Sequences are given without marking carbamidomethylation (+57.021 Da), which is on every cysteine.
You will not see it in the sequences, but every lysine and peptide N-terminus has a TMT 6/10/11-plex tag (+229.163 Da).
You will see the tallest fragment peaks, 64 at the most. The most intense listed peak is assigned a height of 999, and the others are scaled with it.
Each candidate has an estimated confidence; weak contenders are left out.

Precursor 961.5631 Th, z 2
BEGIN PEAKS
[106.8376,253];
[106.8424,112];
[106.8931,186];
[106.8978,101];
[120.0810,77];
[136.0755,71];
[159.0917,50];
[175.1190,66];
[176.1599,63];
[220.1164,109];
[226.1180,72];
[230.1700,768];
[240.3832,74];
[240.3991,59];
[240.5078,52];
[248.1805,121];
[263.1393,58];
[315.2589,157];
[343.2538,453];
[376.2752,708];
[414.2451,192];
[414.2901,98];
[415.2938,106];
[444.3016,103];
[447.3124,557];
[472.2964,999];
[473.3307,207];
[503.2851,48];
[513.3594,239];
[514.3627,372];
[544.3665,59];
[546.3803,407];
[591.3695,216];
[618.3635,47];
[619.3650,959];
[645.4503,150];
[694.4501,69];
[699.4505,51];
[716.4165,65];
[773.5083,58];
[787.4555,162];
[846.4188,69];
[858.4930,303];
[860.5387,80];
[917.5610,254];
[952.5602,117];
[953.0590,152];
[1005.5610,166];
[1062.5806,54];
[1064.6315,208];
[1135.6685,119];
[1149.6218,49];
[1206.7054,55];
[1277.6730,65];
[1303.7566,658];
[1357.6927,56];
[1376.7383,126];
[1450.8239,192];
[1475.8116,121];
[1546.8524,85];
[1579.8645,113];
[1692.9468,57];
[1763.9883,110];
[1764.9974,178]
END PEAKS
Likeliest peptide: LEFPAAFGSQVVAK
Confidence: 99%
Theoretical neutral mass: 1921.1079 Da
Bonds covered: 13 of 13
Explained peaks:
BEGIN PEAKS
[106.8376,253] = unknown;
[106.8424,112] = unknown;
[106.8931,186] = unknown;
[106.8978,101] = unknown;
[120.0810,77] = immonium F;
[136.0755,71] = unknown;
[159.0917,50] = unknown;
[175.1190,66] = unknown;
[176.1599,63] = unknown;
[220.1164,109] = unknown;
[226.1180,72] = unknown;
[230.1700,768] = cleaved tag;
[240.3832,74] = unknown;
[240.3991,59] = unknown;
[240.5078,52] = unknown;
[248.1805,121] = unknown;
[263.1393,58] = unknown;
[315.2589,157] = a1+;
[343.2538,453] = b1+;
[376.2752,708] = y1+;
[414.2451,192] = unknown;
[414.2901,98] = unknown;
[415.2938,106] = unknown;
[444.3016,103] = a2+;
[447.3124,557] = y2+;
[472.2964,999] = b2+;
[473.3307,207] = unknown;
[503.2851,48] = unknown;
[513.3594,239] = unknown;
[514.3627,372] = unknown;
[544.3665,59] = unknown;
[546.3803,407] = y3+;
[591.3695,216] = a3+;
[618.3635,47] = unknown;
[619.3650,959] = b3+;
[645.4503,150] = y4+;
[694.4501,69] = unknown;
[699.4505,51] = unknown;
[716.4165,65] = b4+;
[773.5083,58] = y5+;
[787.4555,162] = b5+;
[846.4188,69] = unknown;
[858.4930,303] = b6+;
[860.5387,80] = y6+;
[917.5610,254] = y7+;
[952.5602,117] = prec-H2O++;
[953.0590,152] = prec-H2O++ iso1;
[1005.5610,166] = b7+;
[1062.5806,54] = b8+;
[1064.6315,208] = y8+;
[1135.6685,119] = y9+;
[1149.6218,49] = b9+;
[1206.7054,55] = y10+;
[1277.6730,65] = b10+;
[1303.7566,658] = y11+;
[1357.6927,56] = unknown;
[1376.7383,126] = b11+;
[1450.8239,192] = y12+;
[1475.8116,121] = b12+;
[1546.8524,85] = b13+;
[1579.8645,113] = y13+;
[1692.9468,57] = unknown;
[1763.9883,110] = unknown;
[1764.9974,178] = unknown
END PEAKS

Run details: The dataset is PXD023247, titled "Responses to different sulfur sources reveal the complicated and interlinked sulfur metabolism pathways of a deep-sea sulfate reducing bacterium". Species of origin: Oceanidesulfovibrio marinus. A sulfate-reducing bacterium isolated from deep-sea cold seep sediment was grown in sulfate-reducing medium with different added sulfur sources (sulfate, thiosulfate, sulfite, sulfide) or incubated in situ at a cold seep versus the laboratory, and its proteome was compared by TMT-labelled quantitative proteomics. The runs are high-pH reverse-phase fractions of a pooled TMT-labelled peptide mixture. Conditions of this sample: run type: fraction series; strain: CS1; material: cells. Peptides were generated by digestion with trypsin. These are HCD spectra acquired on Q Exactive Plus.